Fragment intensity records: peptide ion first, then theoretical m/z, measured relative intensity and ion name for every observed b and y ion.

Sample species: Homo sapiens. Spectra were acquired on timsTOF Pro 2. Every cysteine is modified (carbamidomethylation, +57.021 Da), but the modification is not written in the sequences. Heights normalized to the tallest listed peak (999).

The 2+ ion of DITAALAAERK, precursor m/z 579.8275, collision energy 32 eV
229.118 = 205 [b2]
303.214 = 200 [y2]
330.166 = 365 [b3]
401.203 = 544 [b4]
432.257 = 410 [y3]
472.240 = 624 [b5]
503.294 = 809 [y4]
574.331 = 515 [y5]
585.324 = 410 [b6]
656.361 = 275 [b7]
687.415 = 999 [y6]
727.398 = 270 [b8]
758.452 = 814 [y7]
829.489 = 869 [y8]
856.441 = 195 [b9]
930.537 = 794 [y9]
1012.542 = 65 [b10]

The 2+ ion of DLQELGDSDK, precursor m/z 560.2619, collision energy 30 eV
229.118 = 311 [b2]
349.172 = 479 [y3]
357.177 = 285 [b3]
464.199 = 398 [y4]
486.219 = 189 [b4]
521.220 = 240 [y5]
599.304 = 280 [b5]
634.304 = 866 [y6]
656.325 = 148 [b6]
763.347 = 999 [y7]
771.352 = 51 [b7]
858.384 = 235 [b8]
891.405 = 204 [y8]

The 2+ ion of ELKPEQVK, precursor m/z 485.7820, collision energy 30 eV
246.181 = 282 [y2]
374.240 = 382 [y3]
468.282 = 838 [b4]
503.282 = 329 [y4]
597.324 = 302 [b5]
600.335 = 999 [y5]
728.430 = 67 [y6]
824.451 = 436 [b7]